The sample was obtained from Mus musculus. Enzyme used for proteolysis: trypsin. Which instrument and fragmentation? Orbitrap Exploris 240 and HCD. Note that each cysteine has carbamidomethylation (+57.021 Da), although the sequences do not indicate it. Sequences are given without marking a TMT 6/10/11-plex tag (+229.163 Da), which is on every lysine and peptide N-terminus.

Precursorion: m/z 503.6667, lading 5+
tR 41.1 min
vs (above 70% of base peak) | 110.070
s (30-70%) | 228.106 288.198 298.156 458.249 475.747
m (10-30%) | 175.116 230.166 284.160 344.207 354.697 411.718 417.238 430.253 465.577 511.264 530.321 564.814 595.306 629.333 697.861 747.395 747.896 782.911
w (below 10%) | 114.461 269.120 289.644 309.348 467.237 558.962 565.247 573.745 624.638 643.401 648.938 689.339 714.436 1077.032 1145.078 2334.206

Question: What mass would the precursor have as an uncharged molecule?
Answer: Mass (neutral) 2513.297 Da, computed as (m/z − 1.00728) × 5.

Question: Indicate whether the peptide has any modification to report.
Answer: Negative.

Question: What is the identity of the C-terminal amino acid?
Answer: R, that is, arginine.

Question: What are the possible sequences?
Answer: NNHLNQAVHEEREAIIELR (confidence 0.99)

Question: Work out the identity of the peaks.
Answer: 175.116 = y(1); 288.198 = y(2); 417.238 = y(3); 530.321 = y(4); 643.401 = y(5); 714.436 = y(6); 564.814 = y(9)²⁺; 697.861 = y(11)²⁺; 465.577 = y(11)³⁺; 747.395 = y(12)²⁺; 782.911 = y(13)²⁺; 344.207 = b(1); 458.249 = b(2); 595.306 = b(3); 298.156 = b(3)²⁺; 354.697 = b(4)²⁺; 411.718 = b(5)²⁺; 475.747 = b(6)²⁺; 511.264 = b(7)²⁺; 624.638 = b(14)³⁺; 289.644 = b(3)-NH3²⁺; 467.237 = b(6)-NH3²⁺; 430.253 = a(2); 629.333 = precursor⁴⁺; 110.070 = imm. H; 230.166 = intact tag; 747.896 = y(12)²⁺ iso1

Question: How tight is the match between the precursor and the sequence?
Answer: The mass error is -13.1 ppm, as the calculated m/z is 503.6733.